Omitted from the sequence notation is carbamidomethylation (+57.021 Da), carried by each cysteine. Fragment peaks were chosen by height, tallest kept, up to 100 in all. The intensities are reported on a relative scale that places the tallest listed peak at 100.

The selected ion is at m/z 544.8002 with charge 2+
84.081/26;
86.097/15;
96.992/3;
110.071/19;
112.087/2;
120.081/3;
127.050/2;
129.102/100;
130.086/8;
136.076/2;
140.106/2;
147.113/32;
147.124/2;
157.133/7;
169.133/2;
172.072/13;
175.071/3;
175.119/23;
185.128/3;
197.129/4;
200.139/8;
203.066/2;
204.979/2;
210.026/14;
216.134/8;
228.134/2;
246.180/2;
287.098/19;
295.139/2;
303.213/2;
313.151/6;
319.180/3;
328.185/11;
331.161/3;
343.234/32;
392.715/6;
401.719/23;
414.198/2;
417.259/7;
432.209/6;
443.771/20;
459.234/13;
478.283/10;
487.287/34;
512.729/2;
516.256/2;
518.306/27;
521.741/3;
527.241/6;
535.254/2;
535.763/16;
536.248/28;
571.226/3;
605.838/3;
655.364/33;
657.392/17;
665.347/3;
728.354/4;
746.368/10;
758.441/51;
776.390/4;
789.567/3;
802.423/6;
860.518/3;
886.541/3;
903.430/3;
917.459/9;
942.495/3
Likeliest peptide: DSKTSQVPVK (prob. 0.99)
Modifications: none | Chemical formula: C46H81N13O17 | Theoretical neutral mass: 1087.5873 Da | Protein match: BTB/POZ domain-containing protein KCTD5 (KCTD5, Q9NXV2) | Species: Homo sapiens
Labelled peaks:
- 84.081: immonium K-NH3
- 129.102: y1-H2O+
- 130.086: y1-NH3+
- 147.113: y1+
- 175.071: a2+
- 203.066: b2+
- 246.180: y2+
- 313.151: b3-H2O+
- 331.161: b3+
- 343.234: y3+
- 414.198: b4-H2O+
- 432.209: b4+
- 443.771: y8++
- 478.283: y9-H2O++
- 487.287: y9++
- 657.392: y6+
- 728.354: b7-H2O+
- 746.368: b7+
- 758.441: y7+
- 886.541: y8+
- 942.495: b9+

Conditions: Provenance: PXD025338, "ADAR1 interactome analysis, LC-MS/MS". Organism(s): Homo sapiens. Experimental condition: strain: HEK-293T; material: cells. The protease here was trypsin. Run on Q Exactive, fragmented with HCD.